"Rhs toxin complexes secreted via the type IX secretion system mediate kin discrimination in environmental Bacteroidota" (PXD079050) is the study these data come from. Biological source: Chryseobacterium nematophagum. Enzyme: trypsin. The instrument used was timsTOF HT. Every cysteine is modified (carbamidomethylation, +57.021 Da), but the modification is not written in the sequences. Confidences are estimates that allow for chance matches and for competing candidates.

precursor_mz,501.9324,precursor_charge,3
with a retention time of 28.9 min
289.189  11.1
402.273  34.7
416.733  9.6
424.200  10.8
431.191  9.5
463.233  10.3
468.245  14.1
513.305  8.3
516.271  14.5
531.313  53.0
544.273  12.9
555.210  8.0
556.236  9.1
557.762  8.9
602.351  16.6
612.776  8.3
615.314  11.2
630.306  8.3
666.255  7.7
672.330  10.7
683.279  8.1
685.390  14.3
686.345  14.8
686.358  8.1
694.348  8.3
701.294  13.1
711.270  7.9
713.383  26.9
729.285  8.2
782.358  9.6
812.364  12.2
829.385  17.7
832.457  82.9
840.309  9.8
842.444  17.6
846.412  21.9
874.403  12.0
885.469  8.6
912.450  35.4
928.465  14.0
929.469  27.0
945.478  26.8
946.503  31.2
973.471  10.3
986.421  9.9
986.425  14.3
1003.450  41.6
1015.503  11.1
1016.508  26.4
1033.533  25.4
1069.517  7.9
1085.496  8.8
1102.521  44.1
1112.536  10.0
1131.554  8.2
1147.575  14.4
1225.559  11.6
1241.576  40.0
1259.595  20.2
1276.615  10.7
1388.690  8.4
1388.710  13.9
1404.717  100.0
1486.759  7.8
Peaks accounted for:
| m/z | ion |
|---|---|
| 289.189 | y3+ +AAK |
| 402.273 | y4+ +L |
| 531.313 | y5+ +E |
| 602.351 | y6+ +A |
| 685.390 | y7+ +T[-18.0106] |
| 832.457 | y8+ +F |
| 416.733 | y8++ |
| 946.503 | y9+ +N |
| 1033.533 | y10+ +S |
| 1147.575 | y11+ +N |
| 1276.615 | y12+ +E |
| 1404.717 | y13+ +K |
| 672.330 | b6+ |
| 973.471 | b9+ +FT[-18.0106]A |
| 1102.521 | b10+ +E |
| 513.305 | y5-H2O+ |
| 929.469 | y9-NH3+ |
| 1016.508 | y10-NH3+ |
| 1259.595 | y12-NH3+ |
| 630.306 | y12-NH3++ |
| 694.348 | y13-NH3++ |
| 1085.496 | b10-NH3+ |
| 945.478 | a9+ |
| 431.191 | int. FT[-18.0106]AE |
Interpretation: VKENSNFT[-18.0106]AELAAK
How sure: very likely
Molecular formula: C66H106N18O22; Mass error: +1.6 ppm; Matched intensity: 53%; Observed mass: 1502.775 Da; Residues the ladder does not order: A12-K14